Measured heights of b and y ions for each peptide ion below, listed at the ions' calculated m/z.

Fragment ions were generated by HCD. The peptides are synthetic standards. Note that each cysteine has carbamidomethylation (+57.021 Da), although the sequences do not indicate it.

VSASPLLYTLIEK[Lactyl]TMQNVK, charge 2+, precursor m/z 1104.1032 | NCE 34
{147.113, 17} y1
{187.108, 30} b2
{246.181, 14} y2
{258.145, 15} b3
{345.177, 23} b4
{360.224, 43} y3
{442.230, 18} b5
{488.283, 41} y4
{555.314, 20} b6
{619.323, 55} y5
{638.352, 2} y10++
{668.398, 11} b7
{720.371, 75} y6
{831.461, 6} b8
{920.487, 67} y7
{924.495, 3} b16++
{932.509, 4} b9
{1045.593, 3} b10
{1049.530, 100} y8
{1162.614, 93} y9
{1275.698, 61} y10
{1376.745, 94} y11
{1539.809, 98} y12
{1652.893, 30} y13
{1765.977, 8} y14
{1863.030, 17} y15

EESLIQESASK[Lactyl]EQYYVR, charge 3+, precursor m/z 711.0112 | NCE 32
{175.119, 100} y1
{259.092, 31} b2
{274.187, 51} y2
{346.124, 45} b3
{437.251, 50} y3
{459.209, 26} b4
{529.269, 15} y7++
{600.314, 70} y4
{700.351, 20} b6
{716.341, 45} y11++
{728.373, 54} y5
{780.370, 5} y12++
{857.415, 75} y6
{916.426, 13} b8
{929.423, 7} b15++
{987.463, 16} b9
{1057.531, 25} y7
{1144.563, 27} y8
{1302.632, 11} y10
{1431.675, 2} y11
{1559.734, 1} y12

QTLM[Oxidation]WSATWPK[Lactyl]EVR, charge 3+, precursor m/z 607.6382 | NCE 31
{175.119, 8} y1
{202.119, 1} y3++
{230.114, 3} b2
{274.187, 11} y2
{302.177, 1} y4++
{343.198, 2} b3
{350.703, 42} y5++
{403.230, 5} y3
{443.743, 6} y6++
{490.233, 4} b4
{494.267, 1} y7++
{666.341, 1} y10++
{676.312, 4} b5
{700.399, 100} y5
{763.344, 2} b6
{834.381, 2} b7
{886.478, 15} y6
{935.429, 2} b8
{987.526, 5} y7
{1058.563, 2} y8
{1121.508, 1} b9
{1145.595, 1} y9
{1331.674, 1} y10

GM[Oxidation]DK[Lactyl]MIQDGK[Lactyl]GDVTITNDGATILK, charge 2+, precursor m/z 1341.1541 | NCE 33
{147.113, 16} y1
{205.064, 30} b2
{260.197, 23} y2
{320.091, 23} b3
{373.281, 21} y3
{474.329, 35} y4
{520.207, 44} b4
{602.387, 74} y6
{651.248, 51} b5
{717.414, 25} y7
{764.332, 43} b6
{831.457, 30} y8
{932.505, 100} y9
{1045.589, 41} y10
{1146.636, 44} y11
{1417.753, 75} y14
{1674.891, 57} y16

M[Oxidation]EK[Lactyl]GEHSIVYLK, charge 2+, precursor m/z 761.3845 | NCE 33
{147.113, 100} y1
{260.197, 66} y2
{277.085, 14} b2
{423.260, 73} y3
{444.182, 22} b7++
{477.201, 28} b3
{500.724, 23} b8++
{522.329, 36} y4
{550.258, 24} b9++
{623.346, 27} y10++
{663.265, 12} b5
{687.867, 13} y11++
{722.445, 19} y6
{859.504, 19} y7
{887.356, 15} b7
{988.546, 10} y8
{1000.440, 23} b8
{1045.568, 62} y9
{1099.509, 69} b9
{1245.684, 34} y10
{1262.572, 24} b10
{1375.656, 10} b11

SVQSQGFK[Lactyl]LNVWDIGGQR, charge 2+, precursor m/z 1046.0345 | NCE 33
{175.119, 28} y1
{187.108, 21} b2
{303.178, 5} y2
{315.166, 31} b3
{360.199, 10} y3
{402.198, 7} b4
{417.220, 64} y4
{530.305, 100} y5
{587.278, 7} b6
{645.331, 44} y6
{734.347, 3} b7
{831.411, 76} y7
{837.928, 3} b14++
{930.479, 34} y8
{934.463, 4} b8
{1044.522, 99} y9
{1157.606, 84} y10
{1260.658, 5} b11
{1357.722, 68} y11
{1504.791, 24} y12
{1561.812, 79} y13
{1689.871, 8} y14
{1731.870, 2} b15
{1776.903, 15} y15

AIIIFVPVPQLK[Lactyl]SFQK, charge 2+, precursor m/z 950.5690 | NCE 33
{147.113, 4} y1
{185.128, 48} b2
{275.171, 4} y2
{298.213, 90} b3
{411.297, 32} b4
{422.240, 11} y3
{509.272, 20} y4
{524.295, 7} y8++
{558.365, 10} b5
{709.388, 21} y5
{745.424, 3} y12++
{822.472, 22} y6
{1047.583, 100} y8
{1146.652, 5} y9
{1243.704, 78} y10
{1342.773, 12} y11
{1489.841, 7} y12

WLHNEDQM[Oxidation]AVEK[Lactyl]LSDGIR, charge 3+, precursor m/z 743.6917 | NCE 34
{175.119, 26} y1
{288.203, 2} y2
{300.171, 1} b2
{345.224, 55} y3
{398.175, 1} b6++
{430.745, 3} y7++
{437.230, 9} b3
{460.251, 10} y4
{462.204, 18} b7++
{535.722, 25} b8++
{544.801, 1} y9++
{547.283, 62} y5
{551.273, 4} b4
{571.240, 9} b9++
{660.367, 52} y6
{680.315, 7} b5
{795.342, 12} b6
{860.484, 48} y7
{923.401, 22} b7
{989.526, 100} y8
{1070.436, 10} b8
{1088.595, 29} y9
{1141.473, 19} b9
{1159.632, 16} y10
{1240.542, 7} b10
{1369.584, 9} b11

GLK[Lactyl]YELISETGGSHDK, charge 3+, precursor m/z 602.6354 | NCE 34
{147.113, 13} y1
{171.113, 12} b2
{200.103, 14} y3++
{243.619, 1} y4++
{262.140, 8} y2
{300.640, 4} y6++
{351.164, 8} y7++
{371.229, 36} b3
{399.199, 16} y3
{459.202, 7} y9++
{486.231, 10} y4
{515.744, 2} y10++
{534.292, 6} b4
{543.252, 13} y5
{572.286, 2} y11++
{600.274, 42} y6
{663.335, 18} b5
{701.321, 56} y7
{776.419, 21} b6
{830.364, 20} y8
{889.503, 2} b7
{917.396, 100} y9
{1030.480, 28} y10
{1143.564, 15} y11
{1272.607, 9} y12
{1435.670, 3} y13

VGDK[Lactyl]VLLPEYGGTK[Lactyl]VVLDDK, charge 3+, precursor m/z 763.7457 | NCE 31
{147.113, 100} y1
{262.140, 84} y2
{272.124, 7} b3
{377.167, 48} y3
{444.755, 8} y7++
{472.240, 40} b4
{490.251, 70} y4
{495.279, 12} y8++
{523.790, 2} y9++
{552.301, 31} y10++
{571.309, 46} b5
{589.319, 81} y5
{622.332, 3} b11++
{633.832, 33} y11++
{684.393, 63} b6
{688.388, 43} y6
{698.354, 25} y12++
{701.367, 10} b13++
{746.880, 48} y13++
{797.477, 88} b7
{801.425, 7} b14++
{888.504, 18} y7
{900.493, 86} b16++
{909.498, 1} y16++
{989.551, 6} y8
{1023.572, 28} b9
{1046.573, 24} y9
{1103.594, 43} y10
{1266.658, 50} y11
{1300.678, 1} b12
{1395.700, 21} y12
{1492.753, 24} y13

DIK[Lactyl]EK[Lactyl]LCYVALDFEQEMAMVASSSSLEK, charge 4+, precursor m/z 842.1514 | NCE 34
{147.113, 48} y1
{229.118, 39} b2
{276.155, 37} y2
{379.700, 19} b5++
{389.239, 18} y3
{429.234, 63} b3
{436.242, 13} b6++
{476.271, 17} y4
{558.277, 32} b4
{563.304, 20} y5
{650.336, 26} y6
{666.324, 8} b15+++
{737.368, 38} y7
{749.350, 8} y14++
{758.393, 96} b5
{808.405, 43} y8
{853.400, 94} b20+++
{870.432, 100} b13++
{871.477, 72} b6
{934.953, 10} b14++
{1063.504, 10} b16++
{1402.147, 9} b23++

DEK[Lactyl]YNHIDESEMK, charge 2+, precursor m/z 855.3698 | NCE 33
{147.113, 64} y1
{245.077, 19} b2
{278.153, 88} y2
{407.196, 10} y3
{445.193, 100} b3
{494.228, 31} y4
{494.724, 9} y8++
{608.256, 10} b4
{623.271, 33} y5
{633.277, 7} y10++
{722.299, 6} b5
{733.335, 21} y11++
{738.297, 53} y6
{797.856, 5} y12++
{851.382, 40} y7
{859.358, 42} b6
{972.442, 25} b7
{988.440, 39} y8
{1087.469, 27} b8
{1102.483, 48} y9
{1216.512, 17} b9
{1265.547, 35} y10
{1303.544, 14} b10
{1432.586, 36} b11
{1563.627, 7} b12

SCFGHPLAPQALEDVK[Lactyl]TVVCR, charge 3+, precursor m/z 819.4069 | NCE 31
{175.119, 100} y1
{434.218, 6} y3
{452.160, 2} b4
{467.263, 7} y7++
{634.334, 5} y5
{811.885, 15} b15++
{829.433, 1} y14++
{834.450, 17} y6
{967.445, 3} b9
{1012.001, 5} b18++
{1048.546, 4} y8
{1105.075, 1} y19++
{1141.551, 2} b20++